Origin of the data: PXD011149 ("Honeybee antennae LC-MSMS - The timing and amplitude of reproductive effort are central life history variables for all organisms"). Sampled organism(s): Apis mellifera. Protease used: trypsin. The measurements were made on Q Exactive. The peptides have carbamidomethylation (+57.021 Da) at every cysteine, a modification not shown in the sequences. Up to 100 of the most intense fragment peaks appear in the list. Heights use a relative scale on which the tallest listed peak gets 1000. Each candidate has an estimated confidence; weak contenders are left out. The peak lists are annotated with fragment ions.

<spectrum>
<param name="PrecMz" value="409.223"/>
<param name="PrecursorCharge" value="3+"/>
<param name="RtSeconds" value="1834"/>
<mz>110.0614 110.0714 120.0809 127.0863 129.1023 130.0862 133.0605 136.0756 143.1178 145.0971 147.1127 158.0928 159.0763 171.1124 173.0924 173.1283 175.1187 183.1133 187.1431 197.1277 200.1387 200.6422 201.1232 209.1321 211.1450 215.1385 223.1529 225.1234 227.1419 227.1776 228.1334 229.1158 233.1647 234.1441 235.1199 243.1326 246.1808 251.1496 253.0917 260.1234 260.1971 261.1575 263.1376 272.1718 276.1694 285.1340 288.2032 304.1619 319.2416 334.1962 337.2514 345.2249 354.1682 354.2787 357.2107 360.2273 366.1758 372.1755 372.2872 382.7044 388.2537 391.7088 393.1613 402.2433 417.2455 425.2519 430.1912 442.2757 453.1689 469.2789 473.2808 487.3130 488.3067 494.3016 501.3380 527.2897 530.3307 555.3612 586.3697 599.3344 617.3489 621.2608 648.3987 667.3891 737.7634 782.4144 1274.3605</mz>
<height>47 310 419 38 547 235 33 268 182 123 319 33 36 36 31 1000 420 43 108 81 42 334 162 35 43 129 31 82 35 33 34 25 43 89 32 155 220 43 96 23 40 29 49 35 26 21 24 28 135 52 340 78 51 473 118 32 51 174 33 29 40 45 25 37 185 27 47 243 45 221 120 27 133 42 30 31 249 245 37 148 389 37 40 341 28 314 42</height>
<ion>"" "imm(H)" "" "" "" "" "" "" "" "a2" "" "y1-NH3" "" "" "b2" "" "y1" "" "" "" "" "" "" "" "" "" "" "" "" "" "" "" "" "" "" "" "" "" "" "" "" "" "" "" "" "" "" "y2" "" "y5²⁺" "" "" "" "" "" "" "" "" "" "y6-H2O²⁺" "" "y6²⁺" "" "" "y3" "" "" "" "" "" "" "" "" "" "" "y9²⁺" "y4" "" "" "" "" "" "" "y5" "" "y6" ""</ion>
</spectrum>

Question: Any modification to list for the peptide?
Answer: None to report.

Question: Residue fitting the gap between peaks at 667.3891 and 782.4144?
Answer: Gap: 115.0253 | Match: aspartate (D) | Residue mass: 115.0269

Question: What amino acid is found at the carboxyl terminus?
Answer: R (arginine).

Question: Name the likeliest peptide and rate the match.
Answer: ATGTIDHILER (0.99)

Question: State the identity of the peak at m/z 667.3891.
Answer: The peak at m/z 667.3891 is assigned to y5, which represents the last 5 residues (HILER), charge 1+.